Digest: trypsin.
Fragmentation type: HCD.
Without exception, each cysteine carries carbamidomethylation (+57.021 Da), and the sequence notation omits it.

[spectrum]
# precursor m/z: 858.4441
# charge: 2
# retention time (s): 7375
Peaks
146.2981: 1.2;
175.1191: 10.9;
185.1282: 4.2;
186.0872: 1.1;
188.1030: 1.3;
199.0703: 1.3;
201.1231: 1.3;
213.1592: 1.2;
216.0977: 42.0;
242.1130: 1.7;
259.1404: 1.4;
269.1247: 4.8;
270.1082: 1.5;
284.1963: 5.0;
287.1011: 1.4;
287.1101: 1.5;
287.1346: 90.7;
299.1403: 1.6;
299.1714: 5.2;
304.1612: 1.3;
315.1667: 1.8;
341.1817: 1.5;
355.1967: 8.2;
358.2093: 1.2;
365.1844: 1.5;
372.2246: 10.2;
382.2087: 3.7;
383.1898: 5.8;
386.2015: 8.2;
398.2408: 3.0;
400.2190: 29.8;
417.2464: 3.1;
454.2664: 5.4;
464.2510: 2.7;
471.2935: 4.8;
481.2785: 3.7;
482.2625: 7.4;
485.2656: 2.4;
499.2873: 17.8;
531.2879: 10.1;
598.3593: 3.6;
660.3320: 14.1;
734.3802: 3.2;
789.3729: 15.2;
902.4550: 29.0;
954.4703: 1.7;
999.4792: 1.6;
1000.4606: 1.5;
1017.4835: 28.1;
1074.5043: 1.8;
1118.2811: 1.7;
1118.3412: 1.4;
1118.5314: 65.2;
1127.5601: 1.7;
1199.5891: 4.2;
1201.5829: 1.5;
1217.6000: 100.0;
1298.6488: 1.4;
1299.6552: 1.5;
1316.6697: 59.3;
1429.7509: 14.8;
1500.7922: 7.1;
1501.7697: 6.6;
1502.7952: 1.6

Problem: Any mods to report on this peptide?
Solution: No modification to report.

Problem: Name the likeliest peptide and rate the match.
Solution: TNALVVTDIEENLER (prob. 99%)

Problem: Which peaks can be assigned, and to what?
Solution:
175.1191	y(1)
185.1282	internal AL
186.0872	internal NA
188.1030	a(2)
199.0703	b(2)-NH3
201.1231	internal VT
213.1592	internal LV
216.0977	b(2)
259.1404	a(3)
269.1247	b(3)-H2O
270.1082	b(3)-NH3
284.1963	internal ALV
287.1346	b(3)
299.1714	internal NAL
304.1612	y(2)
372.2246	a(4)
382.2087	b(4)-H2O
383.1898	b(4)-NH3
398.2408	internal NALV
400.2190	b(4)
417.2464	y(3)
471.2935	a(5)
481.2785	b(5)-H2O
482.2625	b(5)-NH3
499.2873	b(5)
531.2879	y(4)
598.3593	b(6)
660.3320	y(5)
789.3729	y(6)
902.4550	y(7)
999.4792	y(8)-H2O
1000.4606	y(8)-NH3
1017.4835	y(8)
1118.5314	y(9)
1199.5891	y(10)-H2O
1217.6000	y(10)
1298.6488	y(11)-H2O
1299.6552	y(11)-H2O M+1
1316.6697	y(11)
1429.7509	y(12)
1500.7922	y(13)